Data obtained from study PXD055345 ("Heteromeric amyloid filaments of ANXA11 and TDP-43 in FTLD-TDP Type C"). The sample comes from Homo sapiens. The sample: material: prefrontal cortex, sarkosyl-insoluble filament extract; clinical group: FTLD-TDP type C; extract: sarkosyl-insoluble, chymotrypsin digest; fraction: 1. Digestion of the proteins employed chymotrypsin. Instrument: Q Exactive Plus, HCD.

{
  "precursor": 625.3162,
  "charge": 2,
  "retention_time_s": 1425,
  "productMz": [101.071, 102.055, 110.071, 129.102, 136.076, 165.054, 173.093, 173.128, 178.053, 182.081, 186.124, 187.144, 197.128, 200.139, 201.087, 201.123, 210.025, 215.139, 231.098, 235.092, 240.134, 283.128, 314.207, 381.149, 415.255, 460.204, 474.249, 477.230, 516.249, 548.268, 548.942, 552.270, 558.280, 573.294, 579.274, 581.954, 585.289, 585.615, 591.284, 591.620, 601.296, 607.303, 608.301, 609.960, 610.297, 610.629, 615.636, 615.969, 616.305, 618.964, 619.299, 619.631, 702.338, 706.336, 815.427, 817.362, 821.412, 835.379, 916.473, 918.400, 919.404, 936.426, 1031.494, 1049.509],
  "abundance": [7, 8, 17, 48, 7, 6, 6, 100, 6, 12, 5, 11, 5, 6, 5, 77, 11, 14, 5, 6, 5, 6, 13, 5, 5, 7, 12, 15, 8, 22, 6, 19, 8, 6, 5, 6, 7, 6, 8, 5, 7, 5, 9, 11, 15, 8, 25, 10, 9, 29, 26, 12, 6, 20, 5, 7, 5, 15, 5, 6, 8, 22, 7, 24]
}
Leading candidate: TVLTESAAKNTD [high]
Modifications: none
Precursor mass error: -1.5 ppm
Matched intensity: 53%
Bond coverage: 8 of 11
From protein: Neurofilament light polypeptide (NEFL, P07196)
Observed mass: 1248.618 Da
Fragment assignments: 235.092: y2, 477.230: y4, 548.268: y5, 619.299: y6, 706.336: y7, 835.379: y8, 936.426: y9, 1049.509: y10, 201.123: b2, 314.207: b3, 415.255: b4, 460.204: y4-NH3, 601.296: y6-H2O, 817.362: y8-H2O, 919.404: y9-NH3, 1031.494: y10-H2O, 516.249: y10-H2O 2+, 173.128: a2, 187.144: internal-LT-CO, 197.128: internal-LT-H2O, 200.139: internal-AK, 215.139: internal-LT, 231.098: internal-TE, 102.055: imm E